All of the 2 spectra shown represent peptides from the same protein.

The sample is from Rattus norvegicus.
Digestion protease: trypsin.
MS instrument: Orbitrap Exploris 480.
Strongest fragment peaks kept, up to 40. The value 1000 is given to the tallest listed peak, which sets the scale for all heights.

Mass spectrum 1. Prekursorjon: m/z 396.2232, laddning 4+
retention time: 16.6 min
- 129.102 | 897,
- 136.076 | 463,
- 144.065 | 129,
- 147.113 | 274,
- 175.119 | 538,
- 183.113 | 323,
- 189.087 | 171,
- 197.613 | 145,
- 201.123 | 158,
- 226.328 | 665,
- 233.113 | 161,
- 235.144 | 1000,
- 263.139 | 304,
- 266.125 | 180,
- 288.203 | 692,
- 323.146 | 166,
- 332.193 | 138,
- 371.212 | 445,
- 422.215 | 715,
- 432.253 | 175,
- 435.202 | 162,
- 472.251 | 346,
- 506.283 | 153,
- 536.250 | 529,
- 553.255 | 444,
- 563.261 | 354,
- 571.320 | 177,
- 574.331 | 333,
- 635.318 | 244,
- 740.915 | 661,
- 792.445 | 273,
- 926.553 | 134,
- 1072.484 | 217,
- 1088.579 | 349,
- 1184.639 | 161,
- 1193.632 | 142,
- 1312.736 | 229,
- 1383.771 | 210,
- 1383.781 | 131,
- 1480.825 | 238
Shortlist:
- TPAKEEAKRPADIR (0.99)
Explained peaks: 175.119 y1, 288.203 y2, 506.283 b9++, 571.320 y5, 740.915 y13++, 926.553 y8, 1184.639 y10, 1312.736 y11, 1383.771 y12, 1480.825 y13

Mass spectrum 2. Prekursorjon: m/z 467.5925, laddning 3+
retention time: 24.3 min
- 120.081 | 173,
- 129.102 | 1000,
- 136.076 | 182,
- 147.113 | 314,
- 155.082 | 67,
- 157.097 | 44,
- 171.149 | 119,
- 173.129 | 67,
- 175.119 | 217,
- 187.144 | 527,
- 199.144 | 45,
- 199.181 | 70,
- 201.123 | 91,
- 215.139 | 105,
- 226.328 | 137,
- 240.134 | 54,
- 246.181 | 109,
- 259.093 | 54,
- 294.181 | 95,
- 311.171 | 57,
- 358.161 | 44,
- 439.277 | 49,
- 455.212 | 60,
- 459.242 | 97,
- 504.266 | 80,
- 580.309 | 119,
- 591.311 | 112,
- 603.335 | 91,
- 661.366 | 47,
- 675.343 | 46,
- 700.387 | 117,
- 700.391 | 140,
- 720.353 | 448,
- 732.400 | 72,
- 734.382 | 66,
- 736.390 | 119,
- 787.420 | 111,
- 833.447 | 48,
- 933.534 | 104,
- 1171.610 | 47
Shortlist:
- KEEVKSPVEEVK (0.99)
Explained peaks: 129.102 y1-H2O, 147.113 y1, 240.134 b2-H2O, 246.181 y2, 504.266 y4, 603.335 y5, 700.387 y6, 787.420 y7

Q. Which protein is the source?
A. Neurofilament heavy polypeptide (Nefh, P16884).

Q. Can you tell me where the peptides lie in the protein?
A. TPAKEEAKRPADIR (832-845), KEEVKSPVEEVK (875-886).

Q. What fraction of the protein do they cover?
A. 26 of the 1072 residues, or 2%.